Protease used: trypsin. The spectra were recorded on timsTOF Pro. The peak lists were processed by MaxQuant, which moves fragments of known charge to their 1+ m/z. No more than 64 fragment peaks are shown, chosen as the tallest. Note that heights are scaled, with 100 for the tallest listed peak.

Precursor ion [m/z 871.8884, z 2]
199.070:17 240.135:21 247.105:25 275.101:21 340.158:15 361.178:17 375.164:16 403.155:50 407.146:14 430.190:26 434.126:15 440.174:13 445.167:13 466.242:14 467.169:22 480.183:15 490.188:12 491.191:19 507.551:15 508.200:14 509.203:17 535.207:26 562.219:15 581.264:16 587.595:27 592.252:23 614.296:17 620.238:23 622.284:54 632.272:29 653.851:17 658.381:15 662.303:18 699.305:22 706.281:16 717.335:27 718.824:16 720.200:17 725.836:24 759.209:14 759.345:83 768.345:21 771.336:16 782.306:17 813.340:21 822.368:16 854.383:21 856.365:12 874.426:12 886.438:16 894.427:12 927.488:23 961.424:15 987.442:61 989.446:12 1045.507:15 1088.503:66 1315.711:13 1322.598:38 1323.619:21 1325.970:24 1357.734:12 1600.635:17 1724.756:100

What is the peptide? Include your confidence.
EYQSFTDLHNTMEK
Chance of being right: 0.99

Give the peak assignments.
275.10,b2-H2O
403.16,b3-H2O
466.24,int LHNT
490.19,b4-H2O
508.20,b4
622.28,y5
717.34,y12-NH3++
725.84,y12++
759.35,y6
987.44,y8
1088.50,y9
1322.60,y11

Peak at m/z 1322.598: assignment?
m/z 1322.598: y11, the last 11 residues (SFTDLHNTMEK), charge 1+.